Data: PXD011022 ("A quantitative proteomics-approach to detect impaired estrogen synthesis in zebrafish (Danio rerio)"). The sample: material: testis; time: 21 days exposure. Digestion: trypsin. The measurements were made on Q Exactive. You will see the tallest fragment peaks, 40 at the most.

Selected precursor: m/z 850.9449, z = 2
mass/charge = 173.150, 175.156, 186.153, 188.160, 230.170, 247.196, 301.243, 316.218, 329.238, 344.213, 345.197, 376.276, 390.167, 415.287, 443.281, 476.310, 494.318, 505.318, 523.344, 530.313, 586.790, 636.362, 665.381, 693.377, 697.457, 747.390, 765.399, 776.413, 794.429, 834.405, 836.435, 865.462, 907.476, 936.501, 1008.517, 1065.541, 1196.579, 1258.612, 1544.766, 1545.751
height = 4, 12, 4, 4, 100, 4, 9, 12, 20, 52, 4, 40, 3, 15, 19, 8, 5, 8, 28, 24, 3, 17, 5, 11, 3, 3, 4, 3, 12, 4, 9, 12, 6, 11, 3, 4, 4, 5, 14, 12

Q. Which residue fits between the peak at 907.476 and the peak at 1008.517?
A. For a gap of 101.041, the match is threonine (T), with residue mass 101.048.

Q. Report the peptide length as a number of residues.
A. The peptide has 11 residues.

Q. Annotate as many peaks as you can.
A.
cleaved tag: 230.170
a1+: 316.218
b1+: 344.213
y1+: 376.276
a2+: 415.287
b2+: 443.281
y2+: 505.318
b3+: 530.313
y3+: 636.362
a4+: 665.381
b4+: 693.377
y4-H2O+: 747.390
y4+: 765.399
b5-H2O+: 776.413
b5+: 794.429
y5+: 836.435
b6+: 865.462
y6+: 907.476
b7+: 936.501
y7+: 1008.517
b8+: 1065.541
b9+: 1196.579
y9+: 1258.612

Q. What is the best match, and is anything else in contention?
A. (tmt)-NVSYTAAEMEK(tmt) 0.99

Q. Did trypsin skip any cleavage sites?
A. Zero.

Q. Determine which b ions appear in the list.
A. b1, b2, b3, b4, b5, b6, b7, b8 and b9.